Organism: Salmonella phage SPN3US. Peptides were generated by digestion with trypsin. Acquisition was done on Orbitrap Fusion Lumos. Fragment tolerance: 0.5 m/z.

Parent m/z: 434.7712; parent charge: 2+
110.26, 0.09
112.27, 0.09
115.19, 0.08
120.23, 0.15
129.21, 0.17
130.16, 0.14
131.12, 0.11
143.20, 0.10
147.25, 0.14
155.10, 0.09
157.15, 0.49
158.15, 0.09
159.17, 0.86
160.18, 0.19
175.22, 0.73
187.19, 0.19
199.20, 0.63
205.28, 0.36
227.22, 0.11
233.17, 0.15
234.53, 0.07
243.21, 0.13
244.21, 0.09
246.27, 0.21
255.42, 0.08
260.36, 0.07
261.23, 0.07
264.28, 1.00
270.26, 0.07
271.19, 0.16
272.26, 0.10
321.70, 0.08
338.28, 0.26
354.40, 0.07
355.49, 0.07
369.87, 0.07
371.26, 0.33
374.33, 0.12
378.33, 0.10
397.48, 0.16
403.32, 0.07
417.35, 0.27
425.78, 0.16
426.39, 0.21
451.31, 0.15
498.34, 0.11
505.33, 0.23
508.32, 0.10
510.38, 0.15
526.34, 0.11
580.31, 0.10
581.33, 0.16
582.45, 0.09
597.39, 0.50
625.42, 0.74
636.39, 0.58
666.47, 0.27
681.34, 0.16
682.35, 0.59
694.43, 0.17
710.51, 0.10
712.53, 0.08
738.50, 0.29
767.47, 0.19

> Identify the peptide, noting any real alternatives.
RDVLLPR (0.98)

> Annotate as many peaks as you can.
129.21 (a1+) | 157.15 (y1-H2O+) | 175.22 (y1+) | 371.26 (b3+) | 425.78 (parent-H2O++) | 498.34 (y4+) | 597.39 (y5+) | 694.43 (b6+) | 712.53 (y6+)

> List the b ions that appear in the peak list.
b3 and b6.

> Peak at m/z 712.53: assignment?
Peak m/z 712.53 -> y6+: the last 6 residues (DVLLPR), charge 1+.

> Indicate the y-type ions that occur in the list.
y1, y4, y5 and y6.

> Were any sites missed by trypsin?
Yes, 1: after R1.